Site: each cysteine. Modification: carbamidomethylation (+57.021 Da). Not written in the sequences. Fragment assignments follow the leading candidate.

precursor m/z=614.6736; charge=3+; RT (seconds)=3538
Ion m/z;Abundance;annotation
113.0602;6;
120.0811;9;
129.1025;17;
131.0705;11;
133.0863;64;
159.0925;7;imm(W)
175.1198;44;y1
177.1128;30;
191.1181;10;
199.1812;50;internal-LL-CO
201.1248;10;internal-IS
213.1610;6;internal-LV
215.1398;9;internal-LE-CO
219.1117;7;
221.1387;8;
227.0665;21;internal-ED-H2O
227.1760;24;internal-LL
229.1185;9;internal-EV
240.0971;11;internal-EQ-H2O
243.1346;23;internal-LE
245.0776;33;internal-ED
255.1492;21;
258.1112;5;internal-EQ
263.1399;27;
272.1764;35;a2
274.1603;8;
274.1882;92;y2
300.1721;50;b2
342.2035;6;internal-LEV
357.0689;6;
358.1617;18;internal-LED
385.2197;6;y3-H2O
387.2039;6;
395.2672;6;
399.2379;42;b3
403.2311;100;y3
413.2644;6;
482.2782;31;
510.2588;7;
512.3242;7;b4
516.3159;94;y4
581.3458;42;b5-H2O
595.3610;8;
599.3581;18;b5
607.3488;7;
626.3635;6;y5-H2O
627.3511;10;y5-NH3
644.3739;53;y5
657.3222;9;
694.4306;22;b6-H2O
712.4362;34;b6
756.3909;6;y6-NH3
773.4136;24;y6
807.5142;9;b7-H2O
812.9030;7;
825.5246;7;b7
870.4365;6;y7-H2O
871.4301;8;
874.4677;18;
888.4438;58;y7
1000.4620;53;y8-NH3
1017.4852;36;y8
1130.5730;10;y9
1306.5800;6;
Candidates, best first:
* WLVISLLEDEQLEVR | very strong, 99%
Calculated mass: 1840.9935 Da | Error: +3.0 ppm | Intensity explained: 76% | Bond coverage: 13 of 14 | From protein: Proteasome activator complex subunit 4 (PSME4, Q14997) | Protein's organism: Homo sapiens | Precursor neutral mass: 1840.999 Da

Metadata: The sample was prepared from Homo sapiens. Digestion was done with trypsin. The fragmentation method was HCD.